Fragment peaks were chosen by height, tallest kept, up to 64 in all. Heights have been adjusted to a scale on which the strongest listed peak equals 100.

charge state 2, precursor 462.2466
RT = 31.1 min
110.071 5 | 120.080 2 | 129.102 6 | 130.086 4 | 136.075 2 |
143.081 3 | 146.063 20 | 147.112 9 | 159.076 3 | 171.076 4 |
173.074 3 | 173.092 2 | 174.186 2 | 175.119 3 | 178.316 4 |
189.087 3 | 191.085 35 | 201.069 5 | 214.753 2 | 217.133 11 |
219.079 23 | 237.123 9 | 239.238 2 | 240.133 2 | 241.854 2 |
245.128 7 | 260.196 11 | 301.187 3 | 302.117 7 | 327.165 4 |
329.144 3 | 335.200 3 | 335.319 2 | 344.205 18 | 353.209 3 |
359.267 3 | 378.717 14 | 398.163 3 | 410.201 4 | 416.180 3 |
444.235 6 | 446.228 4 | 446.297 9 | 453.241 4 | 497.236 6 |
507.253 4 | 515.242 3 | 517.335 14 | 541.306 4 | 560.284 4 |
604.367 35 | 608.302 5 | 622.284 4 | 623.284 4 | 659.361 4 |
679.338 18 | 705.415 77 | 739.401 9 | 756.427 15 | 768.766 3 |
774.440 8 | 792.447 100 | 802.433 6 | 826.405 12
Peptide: MSTSASVLK
P(correct): 99%
Mods: none | Molecular formula: C38H70N10O14S | Theoretical neutral mass: 922.4794 Da | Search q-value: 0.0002 | Precursor neutral mass: 922.479 Da | Order not shown by the fragments: none
Identified fragments: 129.102 (y1-H2O), 130.086 (y1-NH3), 147.112 (y1), 159.076 (internal SA), 171.076 (internal ST-H2O), 189.087 (internal ST), 191.085 (a2), 201.069 (b2-H2O), 219.079 (b2), 260.196 (y2), 302.117 (b3-H2O), 344.205 (y7-H2O++), 353.209 (y7++), 359.267 (y3), 446.297 (y4), 453.241 (parent-H2O++), 517.335 (y5), 604.367 (y6), 705.415 (y7), 774.440 (y8-H2O), 792.447 (y8)

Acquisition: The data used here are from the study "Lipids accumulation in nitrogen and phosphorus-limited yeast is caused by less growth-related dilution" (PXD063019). Species listed for the study: Yarrowia lipolytica and Rhodotorula toruloides. Conditions of this sample: strain: IFO0880; material: cells; method: label-free data-dependent acquisition, Orbitrap Fusion Lumos. Proteins were proteolysed with trypsin. Precursor fragmentation: HCD.